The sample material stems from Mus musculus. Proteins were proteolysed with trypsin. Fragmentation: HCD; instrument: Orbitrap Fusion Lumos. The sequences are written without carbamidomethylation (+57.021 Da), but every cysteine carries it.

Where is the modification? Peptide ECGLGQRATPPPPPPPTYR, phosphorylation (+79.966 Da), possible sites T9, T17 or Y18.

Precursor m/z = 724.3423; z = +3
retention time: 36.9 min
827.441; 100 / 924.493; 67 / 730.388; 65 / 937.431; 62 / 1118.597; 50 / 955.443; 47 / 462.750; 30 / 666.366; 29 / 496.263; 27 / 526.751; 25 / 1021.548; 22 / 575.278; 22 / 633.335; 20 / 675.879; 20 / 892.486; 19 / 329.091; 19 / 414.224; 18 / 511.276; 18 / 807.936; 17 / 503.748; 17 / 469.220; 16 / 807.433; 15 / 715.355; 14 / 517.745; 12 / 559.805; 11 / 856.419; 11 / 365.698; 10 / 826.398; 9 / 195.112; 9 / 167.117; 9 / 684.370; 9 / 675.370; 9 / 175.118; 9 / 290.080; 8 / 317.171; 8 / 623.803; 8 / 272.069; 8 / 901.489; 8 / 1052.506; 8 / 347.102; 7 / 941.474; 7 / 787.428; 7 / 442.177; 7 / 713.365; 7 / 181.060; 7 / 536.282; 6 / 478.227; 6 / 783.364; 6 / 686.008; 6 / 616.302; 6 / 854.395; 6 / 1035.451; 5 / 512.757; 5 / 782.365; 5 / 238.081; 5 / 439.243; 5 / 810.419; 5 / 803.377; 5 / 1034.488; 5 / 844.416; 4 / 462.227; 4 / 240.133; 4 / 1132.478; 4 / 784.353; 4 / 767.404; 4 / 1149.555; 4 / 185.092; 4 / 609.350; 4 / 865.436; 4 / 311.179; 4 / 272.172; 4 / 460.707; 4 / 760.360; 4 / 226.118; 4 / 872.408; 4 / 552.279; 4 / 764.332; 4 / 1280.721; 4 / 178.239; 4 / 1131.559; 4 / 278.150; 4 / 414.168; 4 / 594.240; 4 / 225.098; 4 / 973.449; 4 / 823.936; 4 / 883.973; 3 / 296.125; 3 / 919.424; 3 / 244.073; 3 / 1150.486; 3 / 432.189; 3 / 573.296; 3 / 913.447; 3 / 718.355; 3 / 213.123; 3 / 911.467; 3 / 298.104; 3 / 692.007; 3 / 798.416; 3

The location is T9: ECGLGQRAT[+79.9663]PPPPPPPTYR. Take y6 at 730.388, y7 at 827.441 and y8 at 924.493: this evidence fits T9 and not T17. The signal assigned to y6 at 730.388, y7 at 827.441 and y8 at 924.493 is compatible with T9 and not with Y18.

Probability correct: 99%
Assignments: int(PP-28) (167.117) | y1 (175.118) | int(PP) (195.112) | b2-18 (272.069) | b2 (290.080) | y5^2+ (317.171) | b3-18 (329.091) | b3 (347.102) | y6^2+ (365.698) | y7^2+ (414.224) | b4-18 (442.177) | y8^2+ (462.750) | b9-98^2+ (478.227) | y9^2+ (511.276) | b10-98^2+ (526.751) | y4 (536.282) | y10^2+ (559.805) | b11-98^2+ (575.278) | b12-98^2+ (623.803) | y5 (633.335) | y6-17 (713.365) | y6 (730.388) | y15-98^2+ (807.433) | y15-98^2+ isotope (807.936) | y7-17 (810.419) | y7 (827.441) | b8-18 (854.395) | y15^2+ (856.419) | b8 (872.408) | y17-98^2+ (892.486) | y8 (924.493) | y17^2+ (941.474) | b9-98 (955.443) | y9 (1021.548) | y10 (1118.597) | b11-98 (1149.555)